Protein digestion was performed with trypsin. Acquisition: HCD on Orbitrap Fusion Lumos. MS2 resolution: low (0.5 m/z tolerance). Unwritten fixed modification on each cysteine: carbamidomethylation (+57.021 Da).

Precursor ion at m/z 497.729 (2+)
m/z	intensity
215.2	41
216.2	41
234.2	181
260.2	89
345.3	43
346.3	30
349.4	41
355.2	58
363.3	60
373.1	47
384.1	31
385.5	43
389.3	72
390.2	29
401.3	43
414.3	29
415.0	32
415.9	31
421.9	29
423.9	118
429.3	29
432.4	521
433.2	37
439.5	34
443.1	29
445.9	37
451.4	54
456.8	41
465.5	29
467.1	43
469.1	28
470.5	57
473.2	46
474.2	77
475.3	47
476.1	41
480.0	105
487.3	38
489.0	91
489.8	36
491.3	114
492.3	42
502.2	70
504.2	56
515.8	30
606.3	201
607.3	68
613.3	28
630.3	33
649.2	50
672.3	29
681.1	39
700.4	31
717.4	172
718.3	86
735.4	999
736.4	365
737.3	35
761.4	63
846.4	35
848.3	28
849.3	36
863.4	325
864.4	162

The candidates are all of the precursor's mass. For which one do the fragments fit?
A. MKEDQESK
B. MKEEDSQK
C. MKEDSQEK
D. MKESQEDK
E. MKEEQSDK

A: MKEDQESK. In terms of matched b and y ions, the counts are 12 for A, 7 for B, 9 for C, 8 for D and 8 for E.

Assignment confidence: confident, 99%
Fragment ions:
- 216.2: y2-H2O
- 234.2: y2
- 260.2: b2
- 345.3: y3-H2O
- 363.3: y3
- 389.3: b3
- 432.4: y7++
- 473.2: y4-H2O
- 474.2: y4-NH3
- 489.0: parent-H2O++
- 491.3: y4
- 492.3: y4 13C
- 504.2: b4
- 606.3: y5
- 607.3: y5 13C
- 717.4: y6-H2O
- 735.4: y6
- 736.4: y6 13C
- 761.4: b6
- 846.4: y7-NH3
- 848.3: b7
- 863.4: y7
- 864.4: y7 13C